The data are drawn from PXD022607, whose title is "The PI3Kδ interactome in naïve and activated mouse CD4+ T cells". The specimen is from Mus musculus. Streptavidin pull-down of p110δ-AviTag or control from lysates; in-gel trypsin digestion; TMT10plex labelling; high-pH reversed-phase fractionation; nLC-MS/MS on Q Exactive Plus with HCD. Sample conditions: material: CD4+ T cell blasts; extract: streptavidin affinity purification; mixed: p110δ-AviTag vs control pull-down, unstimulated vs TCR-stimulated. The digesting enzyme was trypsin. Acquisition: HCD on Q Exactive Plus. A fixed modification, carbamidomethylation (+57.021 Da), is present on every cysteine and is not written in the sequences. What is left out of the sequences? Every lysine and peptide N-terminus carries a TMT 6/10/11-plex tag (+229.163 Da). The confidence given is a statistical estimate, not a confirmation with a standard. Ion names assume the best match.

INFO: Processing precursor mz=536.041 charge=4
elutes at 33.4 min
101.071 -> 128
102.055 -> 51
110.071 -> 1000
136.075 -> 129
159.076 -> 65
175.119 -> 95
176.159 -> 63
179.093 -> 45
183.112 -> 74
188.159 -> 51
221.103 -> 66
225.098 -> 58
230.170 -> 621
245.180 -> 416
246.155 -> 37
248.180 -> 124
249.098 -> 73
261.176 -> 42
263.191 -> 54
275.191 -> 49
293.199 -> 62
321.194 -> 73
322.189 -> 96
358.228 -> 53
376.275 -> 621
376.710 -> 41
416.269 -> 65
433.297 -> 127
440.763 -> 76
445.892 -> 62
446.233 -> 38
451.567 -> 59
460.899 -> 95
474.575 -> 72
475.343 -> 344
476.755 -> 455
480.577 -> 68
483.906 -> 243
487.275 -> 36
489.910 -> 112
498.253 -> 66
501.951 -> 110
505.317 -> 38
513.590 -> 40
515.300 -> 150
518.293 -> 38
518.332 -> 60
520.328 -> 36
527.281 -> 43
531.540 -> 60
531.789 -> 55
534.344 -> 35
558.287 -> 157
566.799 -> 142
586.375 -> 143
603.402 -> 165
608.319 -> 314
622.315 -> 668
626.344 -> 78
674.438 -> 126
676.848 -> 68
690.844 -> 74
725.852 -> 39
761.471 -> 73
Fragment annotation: {"101.071": "imm Q", "102.055": "imm E", "110.071": "imm H", "136.075": "imm Y", "159.076": "int(SA)", "225.098": "int(HS)", "230.170": "whole tag", "322.189": "b3 2+", "358.228": "b1", "376.275": "y1", "440.763": "y6-H2O 2+", "460.899": "b9 3+", "475.343": "y2", "476.755": "b6 2+", "487.275": "b2", "489.910": "b10 3+", "513.590": "b11 3+", "531.540": "precursor-H2O 4+", "531.789": "precursor-NH3 4+", "558.287": "b7 2+", "586.375": "y3-NH3", "603.402": "y3", "622.315": "b8 2+", "626.344": "b3-NH3", "674.438": "y4", "690.844": "b9 2+", "725.852": "b10-NH3 2+", "761.471": "y5"}
Peptide candidates:
#1 QERPPDYQHSAQVK (99%)
Calculated monoisotopic mass: 2140.1431 Da
Matched intensity: 64%
Cleavages seen: 11 of 13
Source protein: Extended synaptotagmin-2 (Esyt2, Q3TZZ7)
Organism: Mus musculus